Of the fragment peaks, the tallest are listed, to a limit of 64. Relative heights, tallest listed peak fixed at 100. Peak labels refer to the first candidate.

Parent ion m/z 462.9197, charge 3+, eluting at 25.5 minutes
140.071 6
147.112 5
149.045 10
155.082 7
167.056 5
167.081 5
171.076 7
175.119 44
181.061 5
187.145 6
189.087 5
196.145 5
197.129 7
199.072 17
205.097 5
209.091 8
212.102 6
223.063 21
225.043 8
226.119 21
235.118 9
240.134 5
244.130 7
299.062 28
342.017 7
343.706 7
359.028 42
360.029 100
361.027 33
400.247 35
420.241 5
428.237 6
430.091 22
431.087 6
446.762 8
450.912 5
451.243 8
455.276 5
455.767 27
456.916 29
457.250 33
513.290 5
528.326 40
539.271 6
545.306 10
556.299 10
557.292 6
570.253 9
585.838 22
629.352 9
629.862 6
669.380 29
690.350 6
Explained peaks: 175.119 y_1 | 189.087 a_2 | 199.072 b_2-H2O | 244.130 int. DK | 343.706 y_5 2+ | 400.247 y_6 2+ | 428.237 y_3-NH3 | 455.767 y_7-NH3 2+ | 456.916 parent-H2O 3+ | 457.250 parent-NH3 3+ | 528.326 y_8 2+ | 556.299 y_4-NH3 | 570.253 b_5-H2O | 585.838 y_9 2+ | 629.352 y_10 2+ | 669.380 y_5-NH3
Possible sequences:
1. ESDKQILQNRR - almost certain
PTMs: none
Chemical formula: C56H99N21O20
Error: -0.2 ppm
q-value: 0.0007
From protein: Unconventional myosin-VI (MYO6, A0A9L0SQC2)
Position in protein: 286-296
Taxon: Equus caballus

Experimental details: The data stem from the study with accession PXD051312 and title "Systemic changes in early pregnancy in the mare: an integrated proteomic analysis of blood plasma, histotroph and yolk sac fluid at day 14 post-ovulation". Biological source: Equus caballus. Proteins were proteolysed with trypsin. Ion dissociation was performed by HCD.